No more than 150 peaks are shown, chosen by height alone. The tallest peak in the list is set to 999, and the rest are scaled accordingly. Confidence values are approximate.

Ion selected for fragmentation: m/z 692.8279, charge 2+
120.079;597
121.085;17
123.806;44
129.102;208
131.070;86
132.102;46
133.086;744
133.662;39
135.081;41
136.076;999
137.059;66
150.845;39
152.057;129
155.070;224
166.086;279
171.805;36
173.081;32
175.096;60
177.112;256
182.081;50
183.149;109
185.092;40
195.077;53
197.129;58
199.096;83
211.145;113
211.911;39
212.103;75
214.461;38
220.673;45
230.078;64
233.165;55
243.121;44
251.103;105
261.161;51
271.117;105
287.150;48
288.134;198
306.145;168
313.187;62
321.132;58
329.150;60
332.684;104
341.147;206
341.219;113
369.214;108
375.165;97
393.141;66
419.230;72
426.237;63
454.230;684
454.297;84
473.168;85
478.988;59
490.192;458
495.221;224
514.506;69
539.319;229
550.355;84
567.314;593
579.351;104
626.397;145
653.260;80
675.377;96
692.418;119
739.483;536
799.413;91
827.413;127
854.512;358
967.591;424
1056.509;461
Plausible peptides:
1. IPNELPYNDYF [confident, 98%]
Modified residues: none
Calculated mass: 1383.6347 Da
Observed mass: 1383.641 Da
Peak annotations:
- 166.086: y1
- 329.150: y2
- 211.145: b2
- 454.230: b4
- 567.314: b5
- 1056.509: b9
- 183.149: a2
- 426.237: a4
- 539.319: a5
- 341.147: int PNE
- 375.165: int PYN
- 393.141: int YND
- 490.192: int PYND
- 653.260: int PYNDY
- 120.079: immonium F
- 136.076: immonium Y

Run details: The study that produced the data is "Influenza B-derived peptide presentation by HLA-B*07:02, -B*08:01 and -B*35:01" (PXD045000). The sample analysed here came from Homo sapiens. Conditions of this sample: strain: C1R.B*35:01; material: B-lymphoblastoid cells; genotype: transfected with HLA-B*35:01; treatment: uninfected; extract: HLA class I peptides immunopurified with W6/32 antibody; fraction: pool 8. There was no protease digestion in this experiment. Data acquired on Q Exactive.